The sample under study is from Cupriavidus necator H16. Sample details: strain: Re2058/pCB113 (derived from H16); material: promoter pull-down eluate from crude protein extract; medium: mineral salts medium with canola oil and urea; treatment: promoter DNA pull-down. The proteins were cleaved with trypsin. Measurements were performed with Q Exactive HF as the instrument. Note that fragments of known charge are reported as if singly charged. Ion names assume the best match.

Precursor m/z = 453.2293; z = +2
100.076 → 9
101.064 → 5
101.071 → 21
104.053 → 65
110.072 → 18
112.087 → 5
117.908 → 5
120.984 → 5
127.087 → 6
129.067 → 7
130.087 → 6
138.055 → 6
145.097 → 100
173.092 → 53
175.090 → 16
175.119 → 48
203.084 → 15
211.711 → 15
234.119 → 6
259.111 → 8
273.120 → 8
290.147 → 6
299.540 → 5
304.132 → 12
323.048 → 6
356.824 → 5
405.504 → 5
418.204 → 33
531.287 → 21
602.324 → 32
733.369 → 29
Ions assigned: 175.119 -> y1 +R | 290.147 -> y2 +D | 418.204 -> y4 +GA | 531.287 -> y5 +I | 602.324 -> y6 +A | 733.369 -> y7 +M | 173.092 -> b2 +TA | 304.132 -> b3 +M | 273.120 -> y2-NH3 | 145.097 -> a2 | 101.071 -> int GA-CO | 129.067 -> int GA | 175.090 -> int AM-CO | 203.084 -> int AM | 104.053 -> imm(M) | 112.087 -> imm(R-NH3)
Rank 1: TAMAIGADR
How sure: 0.99
Next best: -
Formula: C36H64N12O13S; Theoretical neutral mass: 904.4437 Da; Error: +0.4 ppm; Cleavages seen: 6 of 8; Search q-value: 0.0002; From protein: Electron transfer flavoprotein subunit beta (fixA, Q0KDG0); Protein positions: 74-82; Organism: Cupriavidus necator; Precursor neutral mass: 904.444 Da; Order taken from the database: T1-A2, G6-A7